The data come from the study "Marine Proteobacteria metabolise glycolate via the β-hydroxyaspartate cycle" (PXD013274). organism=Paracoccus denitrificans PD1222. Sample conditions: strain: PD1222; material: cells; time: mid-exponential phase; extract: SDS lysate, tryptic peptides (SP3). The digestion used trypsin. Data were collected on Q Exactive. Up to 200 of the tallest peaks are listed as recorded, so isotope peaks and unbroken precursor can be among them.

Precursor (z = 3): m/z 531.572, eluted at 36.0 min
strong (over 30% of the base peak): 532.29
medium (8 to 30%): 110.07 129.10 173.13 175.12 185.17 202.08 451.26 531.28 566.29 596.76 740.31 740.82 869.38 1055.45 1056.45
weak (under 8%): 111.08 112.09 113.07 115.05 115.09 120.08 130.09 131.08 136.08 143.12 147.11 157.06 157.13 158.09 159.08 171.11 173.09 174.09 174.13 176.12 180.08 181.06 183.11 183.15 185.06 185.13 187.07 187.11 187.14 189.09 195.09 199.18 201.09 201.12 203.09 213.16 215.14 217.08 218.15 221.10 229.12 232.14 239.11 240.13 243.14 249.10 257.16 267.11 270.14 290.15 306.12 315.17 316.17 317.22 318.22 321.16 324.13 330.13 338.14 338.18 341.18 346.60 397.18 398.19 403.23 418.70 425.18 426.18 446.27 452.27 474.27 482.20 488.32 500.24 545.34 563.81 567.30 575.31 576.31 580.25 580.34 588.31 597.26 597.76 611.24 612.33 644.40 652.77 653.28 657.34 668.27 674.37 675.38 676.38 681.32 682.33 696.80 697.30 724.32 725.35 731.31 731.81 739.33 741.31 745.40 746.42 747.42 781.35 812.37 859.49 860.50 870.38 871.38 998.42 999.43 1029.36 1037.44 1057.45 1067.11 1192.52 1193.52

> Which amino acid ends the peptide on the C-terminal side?
R, that is, arginine.

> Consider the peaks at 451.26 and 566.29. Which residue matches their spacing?
Delta = 115.03; match: aspartate (D) (residue mass 115.03).

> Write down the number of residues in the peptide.
Its length is 14 residues.

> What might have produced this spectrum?
1. ISAEHGEGMDDLYR (prob. 0.99)

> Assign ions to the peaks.
imm. H 110.07, imm. H isotope 111.08, imm. R-NH3 112.09, int(SA-CO) 131.08, imm. Y 136.08, y1-NH3 158.09, int(SA) 159.08, int(AE-CO) 173.09, a2 173.13, a2 isotope 174.13, y1 175.12, y1 isotope 176.12, b2-H2O 183.11, int(GE) 187.07, int(HG) 195.09, int(AE) 201.09, b2 201.12, int(DL) 229.12, int(EH-CO) 239.11, int(EH-H2O) 249.10, int(EH) 267.11, int(EHG-H2O) 306.12, y2-NH3 321.16, int(EHG) 324.13, int(AEH) 338.14, y2 338.18, int(SAEH) 425.18, y3 451.26, y3 isotope 452.27, y4 566.29, y4 isotope 567.30, y10++ 596.76, y10++ isotope 597.26, y10++ 2nd isotope 597.76, y5 681.32, y5 isotope 682.33, y12++ 696.80, y12++ isotope 697.30, b7 724.32, y13-H2O++ 731.31, y13-H2O++ isotope 731.81, y13++ 740.31, y13++ isotope 740.82, y13++ 2nd isotope 741.31, b8 781.35, y6 812.37, y7 869.38, y7 isotope 870.38, y7 2nd isotope 871.38, y8 998.42, y8 isotope 999.43, y9-H2O 1037.44, y9 1055.45, y9 isotope 1056.45, y9 2nd isotope 1057.45, y10 1192.52, y10 isotope 1193.52

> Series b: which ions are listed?
b2, b7 and b8.